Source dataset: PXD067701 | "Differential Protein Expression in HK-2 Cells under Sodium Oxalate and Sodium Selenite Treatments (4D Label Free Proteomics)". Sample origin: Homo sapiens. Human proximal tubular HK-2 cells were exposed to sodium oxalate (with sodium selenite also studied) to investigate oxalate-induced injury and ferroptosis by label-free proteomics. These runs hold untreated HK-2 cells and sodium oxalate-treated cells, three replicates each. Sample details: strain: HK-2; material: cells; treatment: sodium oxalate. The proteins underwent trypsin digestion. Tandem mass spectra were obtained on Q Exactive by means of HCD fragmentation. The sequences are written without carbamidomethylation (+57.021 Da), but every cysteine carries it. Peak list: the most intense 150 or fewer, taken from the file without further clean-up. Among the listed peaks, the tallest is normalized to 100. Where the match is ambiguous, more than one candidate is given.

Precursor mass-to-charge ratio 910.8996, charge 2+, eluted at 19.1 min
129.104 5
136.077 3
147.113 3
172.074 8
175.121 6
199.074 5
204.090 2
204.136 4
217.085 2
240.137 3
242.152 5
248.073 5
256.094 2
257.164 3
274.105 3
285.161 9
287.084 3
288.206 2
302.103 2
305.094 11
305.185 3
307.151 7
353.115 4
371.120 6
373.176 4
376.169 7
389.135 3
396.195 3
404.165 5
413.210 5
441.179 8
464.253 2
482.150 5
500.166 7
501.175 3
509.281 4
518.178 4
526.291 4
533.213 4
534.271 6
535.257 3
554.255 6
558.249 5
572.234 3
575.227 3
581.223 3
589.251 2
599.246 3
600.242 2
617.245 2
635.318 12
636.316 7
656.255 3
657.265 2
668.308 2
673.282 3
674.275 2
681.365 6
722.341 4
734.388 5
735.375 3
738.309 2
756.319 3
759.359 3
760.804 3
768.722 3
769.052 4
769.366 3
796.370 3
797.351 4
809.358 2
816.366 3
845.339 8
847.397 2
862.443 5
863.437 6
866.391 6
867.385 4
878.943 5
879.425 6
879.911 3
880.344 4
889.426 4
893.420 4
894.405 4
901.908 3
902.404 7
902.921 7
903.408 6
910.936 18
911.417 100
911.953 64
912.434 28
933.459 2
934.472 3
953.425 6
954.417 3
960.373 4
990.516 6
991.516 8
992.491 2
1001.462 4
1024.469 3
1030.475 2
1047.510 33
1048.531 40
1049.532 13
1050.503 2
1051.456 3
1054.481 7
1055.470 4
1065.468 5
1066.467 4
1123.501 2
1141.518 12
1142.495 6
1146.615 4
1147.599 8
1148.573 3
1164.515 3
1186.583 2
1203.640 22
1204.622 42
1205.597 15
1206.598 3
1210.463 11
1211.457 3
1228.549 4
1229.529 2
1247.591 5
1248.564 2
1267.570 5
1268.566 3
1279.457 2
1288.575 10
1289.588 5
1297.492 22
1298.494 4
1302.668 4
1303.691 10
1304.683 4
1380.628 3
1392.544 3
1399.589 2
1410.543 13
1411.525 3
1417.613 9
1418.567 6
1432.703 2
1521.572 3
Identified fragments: y12 = 1141.52 | y6 = 635.32 | b3 = 305.09 | y13 = 1288.58 | y14 = 1417.61 | a4 = 376.17 | y11 = 1054.48 | y6+i = 636.32 | y10 = 953.43 | y9 = 866.39 | b4 = 404.17 | b2 = 248.07 | y13+i = 1289.59 | y1-H2O = 129.10 | y2 = 204.14 | b5 = 533.21 | y7 = 722.34 | y1 = 147.11 | y3 = 305.19 | b3-H2O = 287.08 | y8 = 809.36 | y14-H2O = 1399.59 | y12-H2O = 1123.50
Candidates:
1. CSGVEFSTSGSSNTDTGK - probable, 90%
Mods: only the fixed ones; Theoretical neutral mass: 1819.7530 Da; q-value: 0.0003; Protein match: Non-selective voltage-gated ion channel VDAC2 (VDAC2, P45880); Species: Homo sapiens; Measured neutral mass: 1819.785 Da; Peptide ends: one end was not made by the enzyme; Order taken from the database: C1-S2, N13-D15